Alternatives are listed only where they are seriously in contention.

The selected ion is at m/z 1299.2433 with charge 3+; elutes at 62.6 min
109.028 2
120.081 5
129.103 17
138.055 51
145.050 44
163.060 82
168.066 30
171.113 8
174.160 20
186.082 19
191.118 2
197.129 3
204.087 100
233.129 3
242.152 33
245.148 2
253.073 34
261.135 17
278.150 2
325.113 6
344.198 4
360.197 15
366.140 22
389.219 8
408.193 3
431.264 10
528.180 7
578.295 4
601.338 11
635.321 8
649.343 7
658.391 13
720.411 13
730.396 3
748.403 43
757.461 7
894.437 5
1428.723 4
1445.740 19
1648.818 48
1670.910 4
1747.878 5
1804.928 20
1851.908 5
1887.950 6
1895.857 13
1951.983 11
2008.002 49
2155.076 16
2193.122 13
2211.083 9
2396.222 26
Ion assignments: y4 (431.264) | y6 (658.391) | y7 (757.461) | y13 (1445.740) | y16 (1804.928) | y17 (1951.983) | b2 (171.113) | b3 (242.152) | b4 (389.219) | b6 (649.343) | b7 (748.403) | y1-18 (129.103) | y13-17 (1428.723) | y16-17^2 (894.437) | b7-18 (730.396) | a7 (720.411) | HexNAc fragment (138.055) | HexNAc-2H2O (168.066) | HexNAc (204.087) | HexHexNAc (366.140) | Y0 (2193.122) | Y1 (2396.222) | internal VP (197.129) | internal FPY (408.193) | imm F (120.081)
Suggested sequence: GIAFPYVPDN(+1702.58)NTFVNLGLNK 90%
Modifications: an N-glycan of composition HexNAc2Hex8 on N10
Formula: C166H259N27O79
Precursor mass error: +0.0 ppm
Explained intensity: 52%
Backbone bonds with an ion: 8 of 19
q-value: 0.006
Neutral mass: 3894.708 Da
Residues the ladder does not order: G1-I2, P5-Y6, P8-F13, N15-L16, G17-K20

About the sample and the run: The proteins underwent trypsin digestion.